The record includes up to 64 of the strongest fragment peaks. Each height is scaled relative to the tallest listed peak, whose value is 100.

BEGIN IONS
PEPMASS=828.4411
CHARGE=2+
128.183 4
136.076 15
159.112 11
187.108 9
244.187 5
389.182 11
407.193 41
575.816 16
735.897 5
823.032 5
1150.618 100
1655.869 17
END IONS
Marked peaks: 1150.618 y9, 575.816 y9^2, 187.108 b2 +SV, 407.193 b4 +YG, 389.182 b4-18, 159.112 a2, 1655.869 parent, 136.076 immonium Y
Proposed peptides:
#1 SVYGVPELHREEIK, probability 60%
#2 anything else, probability 40%

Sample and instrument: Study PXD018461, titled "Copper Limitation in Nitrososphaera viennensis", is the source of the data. The sample analysed here came from Nitrososphaera viennensis EN76. Experimental condition: strain: EN76; material: cells; treatment: copper limitation (TETA chelator); time: 13 days; extract: TRIzol protein extract. Protease used: trypsin. Recorded on Q Exactive Plus. The software merged each recognised isotope cluster into one peak at charge 1.